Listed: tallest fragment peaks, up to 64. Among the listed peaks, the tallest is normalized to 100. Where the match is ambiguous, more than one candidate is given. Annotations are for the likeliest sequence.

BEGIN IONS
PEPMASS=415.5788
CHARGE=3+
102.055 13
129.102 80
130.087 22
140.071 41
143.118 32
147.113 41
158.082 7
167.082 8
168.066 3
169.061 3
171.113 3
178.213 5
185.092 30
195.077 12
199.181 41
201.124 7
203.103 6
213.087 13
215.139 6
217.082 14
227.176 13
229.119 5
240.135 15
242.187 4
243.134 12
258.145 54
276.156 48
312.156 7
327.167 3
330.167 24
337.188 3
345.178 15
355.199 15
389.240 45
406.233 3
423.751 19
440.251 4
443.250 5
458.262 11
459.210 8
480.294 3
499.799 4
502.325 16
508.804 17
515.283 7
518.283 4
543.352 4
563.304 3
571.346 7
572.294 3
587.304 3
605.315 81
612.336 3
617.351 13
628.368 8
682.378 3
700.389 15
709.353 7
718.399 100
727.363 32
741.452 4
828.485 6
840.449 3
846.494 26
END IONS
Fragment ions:
mz,ion
129.10,y1-H2O
258.15,b2
276.16,y2
389.24,y3
147.11,y1
185.09,b3-H2O 2+
130.09,y1-NH3
502.33,y4
240.14,b2-H2O
102.06,a1
617.35,y5
628.37,b5
515.28,b4
Candidate sequences:
  [+42.0106]-SKEKIN[+0.9840]LLEK, 0.70
  [+42.0106]-SKEKINLLEK via the M+1 peak, 0.15
Either deamidation, or the instrument picked a heavier isotope.

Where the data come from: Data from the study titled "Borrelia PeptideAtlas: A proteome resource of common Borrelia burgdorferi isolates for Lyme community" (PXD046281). The sample was obtained from Borreliella burgdorferi. Experimental condition: run type: fraction series; strain: B31-5A4; extract: total proteome, high pH reversed-phase fractionation; fraction: fraction 9.